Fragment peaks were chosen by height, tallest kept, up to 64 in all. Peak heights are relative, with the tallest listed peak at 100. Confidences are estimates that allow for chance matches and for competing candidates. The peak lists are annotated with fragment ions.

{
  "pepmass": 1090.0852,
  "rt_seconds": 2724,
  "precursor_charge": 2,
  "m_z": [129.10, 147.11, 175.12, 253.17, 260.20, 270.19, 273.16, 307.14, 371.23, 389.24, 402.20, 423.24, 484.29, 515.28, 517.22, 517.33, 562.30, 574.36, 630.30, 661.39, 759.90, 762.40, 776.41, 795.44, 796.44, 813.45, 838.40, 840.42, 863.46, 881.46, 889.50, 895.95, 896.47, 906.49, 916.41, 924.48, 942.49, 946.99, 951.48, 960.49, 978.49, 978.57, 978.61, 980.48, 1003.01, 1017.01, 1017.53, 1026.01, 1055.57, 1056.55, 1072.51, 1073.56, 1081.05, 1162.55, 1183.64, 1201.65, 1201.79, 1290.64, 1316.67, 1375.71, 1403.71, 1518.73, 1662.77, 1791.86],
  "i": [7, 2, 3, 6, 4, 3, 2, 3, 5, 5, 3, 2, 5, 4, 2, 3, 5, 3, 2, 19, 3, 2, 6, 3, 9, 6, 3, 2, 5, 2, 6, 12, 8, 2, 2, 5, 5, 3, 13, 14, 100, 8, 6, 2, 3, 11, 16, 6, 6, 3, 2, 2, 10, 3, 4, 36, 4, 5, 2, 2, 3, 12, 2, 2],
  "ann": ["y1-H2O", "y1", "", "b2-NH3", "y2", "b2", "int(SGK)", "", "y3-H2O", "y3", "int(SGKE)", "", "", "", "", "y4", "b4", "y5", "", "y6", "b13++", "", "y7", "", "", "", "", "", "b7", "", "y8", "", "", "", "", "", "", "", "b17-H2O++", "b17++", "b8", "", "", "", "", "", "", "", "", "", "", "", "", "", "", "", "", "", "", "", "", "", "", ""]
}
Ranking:
#1 IRYESLTDPSKLDSGKELK: high
Mods: none
Calculated mass: 2178.1532 Da
Precursor mass error: +1.2 ppm
Bonds covered: 12 of 18

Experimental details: Organism(s): Homo sapiens. Sample details: clinical group: histologically normal; time: fetal; material: liver; extract: basic reversed-phase peptide fractionation; method: basic reversed-phase fractionation, LTQ Orbitrap Elite; fraction: 05. Proteins were cut into peptides with trypsin. The peptide ions were fragmented by HCD.